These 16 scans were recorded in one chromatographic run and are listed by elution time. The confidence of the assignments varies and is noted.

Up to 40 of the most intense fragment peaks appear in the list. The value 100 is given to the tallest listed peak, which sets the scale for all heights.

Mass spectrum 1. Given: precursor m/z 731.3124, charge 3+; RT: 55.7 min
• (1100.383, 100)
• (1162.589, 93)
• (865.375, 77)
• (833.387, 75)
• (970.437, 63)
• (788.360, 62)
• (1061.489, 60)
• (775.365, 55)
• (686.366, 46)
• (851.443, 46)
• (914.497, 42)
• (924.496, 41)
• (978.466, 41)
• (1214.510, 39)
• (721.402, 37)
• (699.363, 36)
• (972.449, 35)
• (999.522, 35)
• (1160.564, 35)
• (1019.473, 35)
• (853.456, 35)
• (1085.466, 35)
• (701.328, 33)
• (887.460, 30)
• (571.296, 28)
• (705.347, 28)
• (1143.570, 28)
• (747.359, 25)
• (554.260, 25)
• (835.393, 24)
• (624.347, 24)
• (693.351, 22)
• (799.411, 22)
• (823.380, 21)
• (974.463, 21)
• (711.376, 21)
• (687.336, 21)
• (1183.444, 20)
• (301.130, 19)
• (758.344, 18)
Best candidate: GVGDHVEEM[+15.9949]DELC[+57.0215]EVQSDK
Probability: 0.60
Identified fragments:
| m/z | ion |
|---|---|
| 865.375 | y7 |
| 978.466 | y8 |
| 705.347 | y6 |
| 554.260 | y9(2+) |
| 687.336 | y6-H2O |

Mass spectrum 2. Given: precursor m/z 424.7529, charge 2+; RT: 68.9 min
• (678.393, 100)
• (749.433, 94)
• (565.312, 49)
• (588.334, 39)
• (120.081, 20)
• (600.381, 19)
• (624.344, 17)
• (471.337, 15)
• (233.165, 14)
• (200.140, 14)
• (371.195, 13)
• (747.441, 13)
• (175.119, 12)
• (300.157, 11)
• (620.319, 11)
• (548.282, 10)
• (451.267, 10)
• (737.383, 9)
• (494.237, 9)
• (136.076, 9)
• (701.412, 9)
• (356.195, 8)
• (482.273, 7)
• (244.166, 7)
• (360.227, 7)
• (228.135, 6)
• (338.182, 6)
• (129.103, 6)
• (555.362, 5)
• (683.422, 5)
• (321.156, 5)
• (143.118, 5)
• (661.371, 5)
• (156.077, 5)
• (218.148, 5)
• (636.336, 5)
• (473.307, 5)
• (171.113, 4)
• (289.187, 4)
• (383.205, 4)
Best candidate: VALNLYR
Probability: 0.99
Identified fragments:
| m/z | ion |
|---|---|
| 678.393 | y5 |
| 749.433 | y6 |
| 565.312 | y4 |
| 200.140 | int(LN-CO) |
| 175.119 | y1 |
| 548.282 | y4-NH3 |
| 451.267 | y3 |
| 136.076 | imm. Y |
| 228.135 | int(LN) |
| 338.182 | y2 |
| 321.156 | y2-NH3 |
| 143.118 | a2 |
| 661.371 | y5-NH3 |
| 171.113 | b2 |

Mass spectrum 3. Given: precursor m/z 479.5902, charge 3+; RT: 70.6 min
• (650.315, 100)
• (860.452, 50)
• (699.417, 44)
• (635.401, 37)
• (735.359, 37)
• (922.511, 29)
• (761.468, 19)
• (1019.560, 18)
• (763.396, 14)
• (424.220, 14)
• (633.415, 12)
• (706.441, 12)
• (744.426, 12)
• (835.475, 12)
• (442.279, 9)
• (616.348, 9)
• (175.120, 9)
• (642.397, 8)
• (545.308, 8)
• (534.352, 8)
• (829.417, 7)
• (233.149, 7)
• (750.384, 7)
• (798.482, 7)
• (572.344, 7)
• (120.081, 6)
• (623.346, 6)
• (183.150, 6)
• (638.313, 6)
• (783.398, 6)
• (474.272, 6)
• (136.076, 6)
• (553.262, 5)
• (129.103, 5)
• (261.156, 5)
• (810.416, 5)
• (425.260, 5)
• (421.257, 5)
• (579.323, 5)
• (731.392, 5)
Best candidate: ASHAAALAGAAAALDR
Probability: 0.90
Identified fragments:
| m/z | ion |
|---|---|
| 616.348 | y6 |
| 175.120 | y1 |
| 545.308 | y5 |
| 750.384 | b9 |
| 474.272 | y4 |

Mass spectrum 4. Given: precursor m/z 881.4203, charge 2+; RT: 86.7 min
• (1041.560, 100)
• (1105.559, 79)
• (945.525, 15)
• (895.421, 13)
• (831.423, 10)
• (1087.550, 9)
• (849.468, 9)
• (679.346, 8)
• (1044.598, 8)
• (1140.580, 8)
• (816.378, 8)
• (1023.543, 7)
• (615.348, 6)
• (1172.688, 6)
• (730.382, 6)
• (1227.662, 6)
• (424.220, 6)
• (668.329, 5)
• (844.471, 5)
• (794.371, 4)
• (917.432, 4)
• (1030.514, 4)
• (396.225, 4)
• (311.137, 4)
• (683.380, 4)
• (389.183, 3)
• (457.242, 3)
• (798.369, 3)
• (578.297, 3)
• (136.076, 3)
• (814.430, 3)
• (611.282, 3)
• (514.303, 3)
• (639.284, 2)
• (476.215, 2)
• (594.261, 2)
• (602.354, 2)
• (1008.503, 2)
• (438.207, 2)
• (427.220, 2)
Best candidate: YGYSSVPITDTGM[+15.9949]LGGK
Probability: 0.90
Identified fragments:
| m/z | ion |
|---|---|
| 1041.560 | y11-CH4SO |
| 1105.559 | y11 |
| 895.421 | y9 |
| 831.423 | y9-CH4SO |
| 1087.550 | y11-H2O |
| 679.346 | y7 |
| 615.348 | y7-CH4SO |
| 1227.662 | y13-CH4SO |
| 794.371 | y8 |
| 578.297 | y6 |
| 136.076 | imm. Y |
| 514.303 | y6-CH4SO |
| 639.284 | b6-H2O |
| 1008.503 | y10 |
| 427.220 | int(PITD) |

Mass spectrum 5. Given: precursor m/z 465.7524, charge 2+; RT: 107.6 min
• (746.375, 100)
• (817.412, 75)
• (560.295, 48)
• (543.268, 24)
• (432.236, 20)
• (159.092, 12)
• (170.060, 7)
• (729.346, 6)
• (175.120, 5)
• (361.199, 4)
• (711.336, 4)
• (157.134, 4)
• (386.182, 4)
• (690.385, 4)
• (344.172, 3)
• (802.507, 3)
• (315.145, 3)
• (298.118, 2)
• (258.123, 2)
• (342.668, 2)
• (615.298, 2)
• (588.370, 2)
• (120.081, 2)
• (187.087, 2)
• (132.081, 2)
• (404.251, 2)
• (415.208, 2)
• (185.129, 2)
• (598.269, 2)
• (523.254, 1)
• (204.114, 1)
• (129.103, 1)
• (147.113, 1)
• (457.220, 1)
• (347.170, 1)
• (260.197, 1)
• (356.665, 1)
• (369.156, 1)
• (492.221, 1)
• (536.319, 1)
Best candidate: LAWQAWR
Probability: 0.99
Identified fragments:
| m/z | ion |
|---|---|
| 746.375 | y5 |
| 817.412 | y6 |
| 560.295 | y4 |
| 543.268 | y4-NH3 |
| 432.236 | y3 |
| 159.092 | imm. W |
| 729.346 | y5-NH3 |
| 175.120 | y1 |
| 361.199 | y2 |
| 157.134 | a2 |
| 344.172 | y2-NH3 |
| 258.123 | int(AW) |
| 415.208 | y3-NH3 |
| 185.129 | b2 |
Further peaks fit a co-eluting peptide: WQAAHTLASGLLK, 3+, precursor 465.93. Ions: y1 147.113, y2 260.197, b2 315.145, b3 386.182, b4 457.220, y6 588.370, y8 802.507

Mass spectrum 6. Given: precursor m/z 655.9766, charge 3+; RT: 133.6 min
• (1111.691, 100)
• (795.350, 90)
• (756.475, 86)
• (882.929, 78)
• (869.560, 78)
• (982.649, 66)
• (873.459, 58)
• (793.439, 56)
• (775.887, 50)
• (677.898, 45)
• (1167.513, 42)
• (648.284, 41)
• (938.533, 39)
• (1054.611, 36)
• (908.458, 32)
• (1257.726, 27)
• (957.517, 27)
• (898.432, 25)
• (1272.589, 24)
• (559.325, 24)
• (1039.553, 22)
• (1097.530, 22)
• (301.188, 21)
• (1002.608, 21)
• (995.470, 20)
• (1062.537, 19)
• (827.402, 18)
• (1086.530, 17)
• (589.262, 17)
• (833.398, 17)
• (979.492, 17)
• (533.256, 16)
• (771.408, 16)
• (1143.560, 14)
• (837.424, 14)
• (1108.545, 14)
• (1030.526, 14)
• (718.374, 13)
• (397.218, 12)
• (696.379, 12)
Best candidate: VLDNM[+15.9949]PIGDSLFDEEGAK
Probability: 0.90
Identified fragments:
| m/z | ion |
|---|---|
| 795.350 | y7 |
| 1167.513 | y11 |
| 648.284 | y6 |
| 995.470 | y9 |
| 589.262 | b5 |
| 533.256 | y5 |

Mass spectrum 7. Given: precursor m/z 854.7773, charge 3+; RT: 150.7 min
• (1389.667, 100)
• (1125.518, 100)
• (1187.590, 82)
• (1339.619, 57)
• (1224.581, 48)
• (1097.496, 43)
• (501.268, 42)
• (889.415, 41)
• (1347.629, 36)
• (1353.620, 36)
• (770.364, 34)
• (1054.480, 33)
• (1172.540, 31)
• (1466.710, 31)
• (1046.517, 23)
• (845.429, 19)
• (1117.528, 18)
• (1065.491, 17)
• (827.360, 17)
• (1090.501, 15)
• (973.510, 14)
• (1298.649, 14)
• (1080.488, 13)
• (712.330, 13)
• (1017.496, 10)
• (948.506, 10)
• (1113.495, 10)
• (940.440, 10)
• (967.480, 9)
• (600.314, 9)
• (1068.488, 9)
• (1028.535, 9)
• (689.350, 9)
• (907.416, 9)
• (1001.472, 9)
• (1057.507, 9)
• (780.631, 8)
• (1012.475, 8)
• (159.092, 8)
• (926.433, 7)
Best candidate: QALTFGIWQKPNIGTHGPDPADAK
Probability: 0.60
Identified fragments:
| m/z | ion |
|---|---|
| 1389.667 | y14 |
| 501.268 | y5 |
| 889.415 | y9-H2O |
| 770.364 | y8 |
| 1065.491 | y11 |
| 600.314 | b6-H2O |
| 907.416 | y9 |
| 159.092 | imm. W |

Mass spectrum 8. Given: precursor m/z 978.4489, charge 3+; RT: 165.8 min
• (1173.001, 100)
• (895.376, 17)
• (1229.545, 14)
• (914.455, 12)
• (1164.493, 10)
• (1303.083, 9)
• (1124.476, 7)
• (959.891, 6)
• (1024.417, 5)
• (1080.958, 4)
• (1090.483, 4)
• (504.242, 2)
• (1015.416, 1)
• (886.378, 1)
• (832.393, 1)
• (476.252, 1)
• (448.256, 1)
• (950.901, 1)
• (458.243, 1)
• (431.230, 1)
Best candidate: GSALFLPSLEEPANAAC[+57.0215]DEEGRDAEER
Probability: 0.90
Identified fragments:
| m/z | ion |
|---|---|
| 1173.001 | y21(2+) |
| 895.376 | y16(2+) |
| 1229.545 | y22(2+) |
| 1164.493 | y21-NH3(2+) |
| 1303.083 | y23(2+) |
| 1124.476 | y20(2+) |
| 959.891 | y17(2+) |
| 1024.417 | y18(2+) |
| 1080.958 | y19(2+) |
| 1090.483 | y9 |
| 504.242 | y4 |
| 1015.416 | y18-H2O(2+) |
| 886.378 | y16-H2O(2+) |
| 832.393 | y7 |
| 476.252 | b5 |
| 448.256 | a5 |
| 950.901 | y17-H2O(2+) |
| 458.243 | b5-H2O |

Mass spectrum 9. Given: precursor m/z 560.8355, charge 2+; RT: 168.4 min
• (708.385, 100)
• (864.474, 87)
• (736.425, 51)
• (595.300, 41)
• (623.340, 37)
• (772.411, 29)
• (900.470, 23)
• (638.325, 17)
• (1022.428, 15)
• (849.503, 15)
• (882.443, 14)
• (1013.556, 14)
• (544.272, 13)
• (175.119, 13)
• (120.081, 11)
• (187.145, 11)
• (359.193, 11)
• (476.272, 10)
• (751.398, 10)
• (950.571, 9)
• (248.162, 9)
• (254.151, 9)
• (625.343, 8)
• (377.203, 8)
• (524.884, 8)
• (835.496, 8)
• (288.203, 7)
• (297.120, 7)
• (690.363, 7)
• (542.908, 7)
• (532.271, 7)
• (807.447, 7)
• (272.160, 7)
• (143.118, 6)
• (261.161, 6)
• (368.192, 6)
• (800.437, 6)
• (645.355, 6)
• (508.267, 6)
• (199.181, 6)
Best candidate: GLTIIFVETK
Probability: 0.99
Identified fragments:
| m/z | ion |
|---|---|
| 736.425 | y6 |
| 623.340 | y5 |
| 849.503 | y7 |
| 120.081 | imm. F |
| 359.193 | y3-H2O |
| 476.272 | y4 |
| 248.162 | y2 |
| 254.151 | b3-H2O |
| 377.203 | y3 |
| 272.160 | b3 |
| 143.118 | a2 |
Further peaks fit a co-eluting peptide: EQGVLSFWR, 2+, precursor 561.29. Ions: y1 175.119, y3 508.267, y4 595.300, y5 708.385, y6 807.447, y7 864.474

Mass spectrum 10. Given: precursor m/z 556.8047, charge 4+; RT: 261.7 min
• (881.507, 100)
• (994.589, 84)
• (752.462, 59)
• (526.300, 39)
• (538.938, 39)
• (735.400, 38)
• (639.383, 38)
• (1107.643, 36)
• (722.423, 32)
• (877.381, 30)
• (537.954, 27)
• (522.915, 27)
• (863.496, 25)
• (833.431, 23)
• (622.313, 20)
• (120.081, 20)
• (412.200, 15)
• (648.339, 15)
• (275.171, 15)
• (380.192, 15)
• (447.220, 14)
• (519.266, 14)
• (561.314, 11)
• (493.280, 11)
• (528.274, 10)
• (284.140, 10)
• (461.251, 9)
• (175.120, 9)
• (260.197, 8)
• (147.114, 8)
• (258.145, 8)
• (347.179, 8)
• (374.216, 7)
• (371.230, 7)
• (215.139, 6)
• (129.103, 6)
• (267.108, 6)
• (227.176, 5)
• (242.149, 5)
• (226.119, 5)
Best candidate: IQDEENKM[+15.9949]LLLEILHEIK
Probability: 0.90
Identified fragments:
| m/z | ion |
|---|---|
| 881.507 | y7 |
| 994.589 | y8 |
| 752.462 | y6 |
| 526.300 | y4 |
| 639.383 | y5 |
| 863.496 | y7-H2O |
| 380.192 | int(LHE) |
| 260.197 | y2 |
| 147.114 | y1 |
| 371.230 | y3-H2O |
| 129.103 | y1-H2O |
| 267.108 | int(HE) |
| 227.176 | int(LL) |
| 242.149 | b2 |

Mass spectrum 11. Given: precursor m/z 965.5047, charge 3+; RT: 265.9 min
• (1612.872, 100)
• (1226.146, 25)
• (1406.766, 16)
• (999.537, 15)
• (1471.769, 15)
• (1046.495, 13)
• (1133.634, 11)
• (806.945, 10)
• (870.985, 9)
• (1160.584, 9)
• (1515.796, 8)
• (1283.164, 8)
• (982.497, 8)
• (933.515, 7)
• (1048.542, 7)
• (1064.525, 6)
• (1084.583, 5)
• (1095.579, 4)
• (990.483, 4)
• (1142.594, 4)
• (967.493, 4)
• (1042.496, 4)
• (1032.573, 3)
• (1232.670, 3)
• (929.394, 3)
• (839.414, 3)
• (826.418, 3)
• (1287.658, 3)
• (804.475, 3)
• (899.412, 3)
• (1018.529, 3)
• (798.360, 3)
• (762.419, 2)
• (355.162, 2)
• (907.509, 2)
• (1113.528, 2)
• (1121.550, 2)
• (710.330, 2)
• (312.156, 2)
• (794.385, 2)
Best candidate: [+42.0106]-STVNPADAVGEAKPGPEVTVEFVQAIAR
Probability: 0.90
Identified fragments:
| m/z | ion |
|---|---|
| 1612.872 | y15 |
| 1226.146 | y24(2+) |
| 999.537 | y19(2+) |
| 1133.634 | y10 |
| 806.945 | y15(2+) |
| 870.985 | y16(2+) |
| 1160.584 | b23-NH3(2+) |
| 1515.796 | y14 |
| 1283.164 | y25(2+) |
| 933.515 | y8 |
| 1084.583 | y21(2+) |
| 1032.573 | y9 |
| 804.475 | y7 |
| 798.360 | b8 |
| 355.162 | int(PADA) |
| 710.330 | b15-NH3(2+) |
| 312.156 | b3-H2O |

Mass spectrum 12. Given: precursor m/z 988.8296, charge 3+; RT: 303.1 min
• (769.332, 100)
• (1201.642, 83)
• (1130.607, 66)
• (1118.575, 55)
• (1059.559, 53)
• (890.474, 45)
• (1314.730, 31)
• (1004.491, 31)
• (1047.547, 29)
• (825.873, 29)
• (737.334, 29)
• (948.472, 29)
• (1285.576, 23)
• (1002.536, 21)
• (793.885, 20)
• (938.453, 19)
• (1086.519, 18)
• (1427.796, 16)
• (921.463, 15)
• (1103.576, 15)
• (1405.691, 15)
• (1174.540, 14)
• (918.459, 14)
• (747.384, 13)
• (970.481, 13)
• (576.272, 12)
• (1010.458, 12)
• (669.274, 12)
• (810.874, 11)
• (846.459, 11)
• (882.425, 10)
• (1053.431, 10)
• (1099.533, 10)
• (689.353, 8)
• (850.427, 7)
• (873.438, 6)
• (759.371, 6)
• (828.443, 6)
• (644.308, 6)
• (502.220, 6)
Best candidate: TVSEHDM[+15.9949]DQLLHDILAAGGVVGLDSEVK
Probability: 0.90
Identified fragments:
| m/z | ion |
|---|---|
| 769.332 | b13(2+) |
| 1201.642 | y13 |
| 1130.607 | y12 |
| 1059.559 | y11 |
| 1314.730 | y14 |
| 825.873 | b14(2+) |
| 1285.576 | b11 |
| 1002.536 | y10 |
| 1427.796 | y15 |
| 747.384 | y7 |
| 1010.458 | b19(2+) |
| 669.274 | b6 |
| 846.459 | y8 |
| 882.425 | b15(2+) |
| 828.443 | y8-H2O |

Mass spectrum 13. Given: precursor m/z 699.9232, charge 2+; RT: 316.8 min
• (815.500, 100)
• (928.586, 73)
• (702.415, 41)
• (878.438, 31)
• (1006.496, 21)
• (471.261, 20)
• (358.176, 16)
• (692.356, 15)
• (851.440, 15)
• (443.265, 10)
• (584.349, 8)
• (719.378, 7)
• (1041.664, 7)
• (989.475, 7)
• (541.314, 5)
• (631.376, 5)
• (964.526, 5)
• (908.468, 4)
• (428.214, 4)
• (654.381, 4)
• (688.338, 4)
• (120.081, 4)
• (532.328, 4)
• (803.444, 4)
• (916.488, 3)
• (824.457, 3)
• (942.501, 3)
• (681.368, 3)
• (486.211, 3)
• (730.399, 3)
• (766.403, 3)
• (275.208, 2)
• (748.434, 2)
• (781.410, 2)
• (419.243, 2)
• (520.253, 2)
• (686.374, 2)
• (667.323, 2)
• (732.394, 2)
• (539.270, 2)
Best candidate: [-17.0265]-QVFLILANELKK
Probability: 0.99
Identified fragments:
| m/z | ion |
|---|---|
| 815.500 | y7 |
| 928.586 | y8 |
| 702.415 | y6 |
| 471.261 | b4 |
| 358.176 | b3 |
| 443.265 | a4 |
| 584.349 | b5 |
| 1041.664 | y9 |
| 631.376 | y5 |
| 428.214 | int(LANE) |
| 120.081 | imm. F |
| 275.208 | y2 |

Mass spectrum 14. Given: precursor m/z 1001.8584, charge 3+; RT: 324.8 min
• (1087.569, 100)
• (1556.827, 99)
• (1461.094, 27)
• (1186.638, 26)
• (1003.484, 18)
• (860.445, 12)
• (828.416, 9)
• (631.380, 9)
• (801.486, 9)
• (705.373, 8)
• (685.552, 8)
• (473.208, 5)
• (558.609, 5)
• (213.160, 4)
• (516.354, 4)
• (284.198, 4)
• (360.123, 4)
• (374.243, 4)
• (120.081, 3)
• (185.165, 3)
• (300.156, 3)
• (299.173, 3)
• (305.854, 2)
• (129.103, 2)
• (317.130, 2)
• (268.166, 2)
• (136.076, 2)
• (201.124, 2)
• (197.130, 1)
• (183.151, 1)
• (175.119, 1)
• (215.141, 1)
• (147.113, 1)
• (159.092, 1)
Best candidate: LVAMNSPDM[+15.9949]ILFVGEALVGNDAVDQLKK
Probability: 0.50
Not ruled out: LVAM[+15.9949]NSPDMILFVGEALVGNDAVDQLKK (confidence 0.40)
The doubt is over which residue is modified.
Identified fragments (best match):
| m/z | ion |
|---|---|
| 1087.569 | y10 |
| 1556.827 | y15 |
| 1186.638 | y11 |
| 631.380 | y5 |
| 801.486 | y7 |
| 473.208 | int(PDM[+15.9949]I) |
| 213.160 | b2 |
| 516.354 | y4 |
| 284.198 | b3 |
| 360.123 | int(PDM[+15.9949]) |
| 374.243 | int(ILF) |
| 120.081 | imm. F |
| 185.165 | a2 |
| 129.103 | y1-H2O |
| 317.130 | int(AMN) |
| 147.113 | y1 |

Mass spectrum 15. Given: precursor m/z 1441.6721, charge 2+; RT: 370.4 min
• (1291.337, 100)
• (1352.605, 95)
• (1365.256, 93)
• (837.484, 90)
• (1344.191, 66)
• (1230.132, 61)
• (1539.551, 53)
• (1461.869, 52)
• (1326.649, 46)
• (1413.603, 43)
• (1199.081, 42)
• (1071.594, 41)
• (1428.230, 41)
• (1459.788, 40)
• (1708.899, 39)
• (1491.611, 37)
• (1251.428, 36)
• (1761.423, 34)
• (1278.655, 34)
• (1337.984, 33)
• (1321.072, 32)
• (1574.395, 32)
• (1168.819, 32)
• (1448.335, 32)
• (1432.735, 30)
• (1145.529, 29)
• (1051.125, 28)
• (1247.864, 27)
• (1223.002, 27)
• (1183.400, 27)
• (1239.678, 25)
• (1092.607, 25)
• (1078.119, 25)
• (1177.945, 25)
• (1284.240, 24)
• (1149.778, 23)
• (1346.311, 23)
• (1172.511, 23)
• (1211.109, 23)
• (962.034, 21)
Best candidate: M[+15.9949]DGTANETPLEEFSWSSFPSIFFVK
Probability: 0.60
Identified fragments:
| m/z | ion |
|---|---|
| 837.484 | y7 |
| 1071.594 | y9 |

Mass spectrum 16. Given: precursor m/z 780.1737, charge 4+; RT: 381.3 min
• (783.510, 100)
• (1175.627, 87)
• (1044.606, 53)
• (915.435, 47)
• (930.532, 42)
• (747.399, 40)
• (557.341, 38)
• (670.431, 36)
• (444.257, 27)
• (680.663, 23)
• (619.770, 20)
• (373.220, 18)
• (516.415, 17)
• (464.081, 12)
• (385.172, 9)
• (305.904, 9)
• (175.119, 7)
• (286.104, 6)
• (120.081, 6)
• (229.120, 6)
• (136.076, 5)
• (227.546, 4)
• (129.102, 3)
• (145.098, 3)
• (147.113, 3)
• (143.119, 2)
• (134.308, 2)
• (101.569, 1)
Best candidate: TATFAIAALQLIDYNINNC[+57.0215]QVLILAPTR
Probability: 0.90
Identified fragments:
| m/z | ion |
|---|---|
| 783.510 | y7 |
| 747.399 | b8 |
| 557.341 | y5 |
| 670.431 | y6 |
| 444.257 | y4 |
| 373.220 | y3 |
| 175.119 | y1 |
| 120.081 | imm. F |
| 229.120 | int(ID) |
| 136.076 | imm. Y |
| 145.098 | a2 |

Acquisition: The study covers Homo sapiens and Toxoplasma gondii RH. Sample details: strain: RH AP2XII-1 mAID / AP2XI-2 mAID; material: infected human foreskin fibroblast cells; genotype: AP2XII-1 and AP2XI-2 conditional double knockdown (auxin-inducible degron); treatment: indole-3-acetic acid (AP2 depletion); time: 48 h; medium: DMEM with 10% fetal bovine serum. Cleavage enzyme: trypsin. The mass spectrometer was Q Exactive HF.